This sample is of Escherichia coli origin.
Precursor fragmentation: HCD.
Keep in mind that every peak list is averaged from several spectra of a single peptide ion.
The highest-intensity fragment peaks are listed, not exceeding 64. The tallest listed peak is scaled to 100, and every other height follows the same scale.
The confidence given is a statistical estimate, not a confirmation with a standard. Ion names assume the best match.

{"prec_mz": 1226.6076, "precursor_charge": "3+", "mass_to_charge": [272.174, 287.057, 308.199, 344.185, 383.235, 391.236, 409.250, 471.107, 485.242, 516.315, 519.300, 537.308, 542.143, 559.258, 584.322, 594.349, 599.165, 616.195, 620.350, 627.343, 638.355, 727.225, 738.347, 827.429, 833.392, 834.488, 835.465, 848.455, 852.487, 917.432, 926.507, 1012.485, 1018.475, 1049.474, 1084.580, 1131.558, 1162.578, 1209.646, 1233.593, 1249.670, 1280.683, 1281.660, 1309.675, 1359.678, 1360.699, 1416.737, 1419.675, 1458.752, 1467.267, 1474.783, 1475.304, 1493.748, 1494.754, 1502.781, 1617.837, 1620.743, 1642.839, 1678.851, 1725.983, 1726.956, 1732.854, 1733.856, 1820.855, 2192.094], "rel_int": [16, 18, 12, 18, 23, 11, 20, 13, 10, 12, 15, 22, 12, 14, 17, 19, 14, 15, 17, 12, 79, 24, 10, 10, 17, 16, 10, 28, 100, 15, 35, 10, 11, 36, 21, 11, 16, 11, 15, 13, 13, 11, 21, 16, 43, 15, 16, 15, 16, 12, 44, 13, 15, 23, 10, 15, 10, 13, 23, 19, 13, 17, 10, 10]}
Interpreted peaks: 272.174: y2 +PR, 833.392: y7, 1049.474: y9 +SE, 1162.578: y10 +L, 1233.593: y11 +A, 1419.675: y13 +GE, 1620.743: y15 +SN, 1733.856: y16 +L, 1820.855: y17 +S, 738.347: b6
Best candidate: QVFAEYPNVINEIINLSLSNGEALSEGDQNFPR (0.90)
Modifications: none
Theoretical neutral mass: 3676.8009 Da
Bond coverage: 10 of 32